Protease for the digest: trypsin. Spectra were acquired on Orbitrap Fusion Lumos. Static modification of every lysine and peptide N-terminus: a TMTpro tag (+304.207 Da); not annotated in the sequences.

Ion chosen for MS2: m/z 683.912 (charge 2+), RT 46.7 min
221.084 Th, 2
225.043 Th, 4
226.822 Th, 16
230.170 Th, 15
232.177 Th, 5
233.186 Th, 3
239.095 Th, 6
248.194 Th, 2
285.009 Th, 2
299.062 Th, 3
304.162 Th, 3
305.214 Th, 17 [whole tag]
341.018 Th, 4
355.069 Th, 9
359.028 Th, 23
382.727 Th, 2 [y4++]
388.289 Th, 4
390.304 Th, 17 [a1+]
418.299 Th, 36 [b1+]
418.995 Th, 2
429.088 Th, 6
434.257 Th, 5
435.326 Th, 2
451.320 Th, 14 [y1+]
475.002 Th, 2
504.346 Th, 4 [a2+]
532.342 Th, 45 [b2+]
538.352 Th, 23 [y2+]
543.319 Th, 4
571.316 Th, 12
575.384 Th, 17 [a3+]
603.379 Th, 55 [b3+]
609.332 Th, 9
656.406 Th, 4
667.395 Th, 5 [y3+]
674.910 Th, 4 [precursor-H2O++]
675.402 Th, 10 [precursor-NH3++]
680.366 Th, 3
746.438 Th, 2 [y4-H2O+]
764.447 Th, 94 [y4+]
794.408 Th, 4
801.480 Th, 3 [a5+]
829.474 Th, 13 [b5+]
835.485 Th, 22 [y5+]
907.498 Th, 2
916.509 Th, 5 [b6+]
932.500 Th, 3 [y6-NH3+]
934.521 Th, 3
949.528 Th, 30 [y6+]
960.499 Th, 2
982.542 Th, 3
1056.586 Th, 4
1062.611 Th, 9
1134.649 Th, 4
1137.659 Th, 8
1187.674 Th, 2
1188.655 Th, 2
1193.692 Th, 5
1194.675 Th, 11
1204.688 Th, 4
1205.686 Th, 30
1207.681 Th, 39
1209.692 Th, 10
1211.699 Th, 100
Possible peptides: {"LNAPESK": "99%"}
Modifications: only the fixed ones; Calculated monoisotopic mass: 1365.8113 Da; Share of listed intensity explained: 52%; Cleavages seen: 6 of 6